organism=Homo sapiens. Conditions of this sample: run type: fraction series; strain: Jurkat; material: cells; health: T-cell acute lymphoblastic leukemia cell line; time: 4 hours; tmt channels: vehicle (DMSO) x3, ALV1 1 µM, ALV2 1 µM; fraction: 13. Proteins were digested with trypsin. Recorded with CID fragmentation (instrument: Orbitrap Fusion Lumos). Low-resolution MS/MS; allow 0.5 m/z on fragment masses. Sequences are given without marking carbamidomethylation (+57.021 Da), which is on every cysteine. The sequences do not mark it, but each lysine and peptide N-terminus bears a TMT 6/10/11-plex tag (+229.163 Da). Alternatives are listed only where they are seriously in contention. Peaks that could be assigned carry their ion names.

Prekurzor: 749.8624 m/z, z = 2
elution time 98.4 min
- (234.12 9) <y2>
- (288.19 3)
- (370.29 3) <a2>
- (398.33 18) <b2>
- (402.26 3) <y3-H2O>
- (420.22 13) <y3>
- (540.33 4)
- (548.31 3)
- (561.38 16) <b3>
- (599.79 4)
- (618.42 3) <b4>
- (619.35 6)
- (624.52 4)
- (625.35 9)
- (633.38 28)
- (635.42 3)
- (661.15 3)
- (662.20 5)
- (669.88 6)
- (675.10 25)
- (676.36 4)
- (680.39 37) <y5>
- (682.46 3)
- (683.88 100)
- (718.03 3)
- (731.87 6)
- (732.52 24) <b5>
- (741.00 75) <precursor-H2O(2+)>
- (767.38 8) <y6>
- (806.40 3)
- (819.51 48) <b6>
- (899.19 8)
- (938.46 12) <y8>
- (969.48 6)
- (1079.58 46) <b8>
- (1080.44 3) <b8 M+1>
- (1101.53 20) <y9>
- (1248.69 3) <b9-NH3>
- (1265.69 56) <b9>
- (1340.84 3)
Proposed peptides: {"PAYGNSPYWTN": "confident"}
Modified residues: only the fixed ones
Elemental formula: C67[13C]4H96N15[15N]O20
Theoretical neutral mass: 1497.7091 Da
Precursor error: +0.7 ppm
Organism: Homo sapiens
Precursor neutral mass: 1497.710 Da
Residues whose order the peaks leave open: P1-A2, P7-Y8, T10-N11